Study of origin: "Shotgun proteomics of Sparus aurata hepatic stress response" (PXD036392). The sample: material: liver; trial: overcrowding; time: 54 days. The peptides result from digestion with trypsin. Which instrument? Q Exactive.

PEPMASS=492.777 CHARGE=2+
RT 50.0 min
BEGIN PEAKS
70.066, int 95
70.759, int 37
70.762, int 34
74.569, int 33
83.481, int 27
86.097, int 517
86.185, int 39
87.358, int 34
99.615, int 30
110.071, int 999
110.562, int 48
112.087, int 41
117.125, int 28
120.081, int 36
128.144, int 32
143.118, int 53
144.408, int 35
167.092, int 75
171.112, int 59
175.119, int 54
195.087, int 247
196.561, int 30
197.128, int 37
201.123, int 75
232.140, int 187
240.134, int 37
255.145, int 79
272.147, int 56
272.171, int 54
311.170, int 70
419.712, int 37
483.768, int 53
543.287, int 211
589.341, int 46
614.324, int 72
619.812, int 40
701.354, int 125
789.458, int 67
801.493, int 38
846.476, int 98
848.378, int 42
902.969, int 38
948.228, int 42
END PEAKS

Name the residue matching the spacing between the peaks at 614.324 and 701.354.
The interval measures 87.030 and matches serine (S), residue mass 87.032.

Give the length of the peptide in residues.
Number of residues: 10.

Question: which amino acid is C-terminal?
Arginine (R).

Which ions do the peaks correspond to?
{"70.07": "immonium P", "86.10": "immonium L/I", "112.09": "immonium R-NH3", "143.12": "a(2)", "171.11": "b(2)", "175.12": "y(1)", "232.14": "y(2)", "272.15": "y(5)^2+", "483.77": "prec-H2O^2+", "543.29": "y(5)", "614.32": "y(6)", "701.35": "y(7)"}

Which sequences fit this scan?
LGLSAPVDGR, secure

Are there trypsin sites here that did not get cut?
No.

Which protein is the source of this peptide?
PARP catalytic domain-containing protein (A0A671XHZ7), residues 19 to 28.

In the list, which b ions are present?
b2.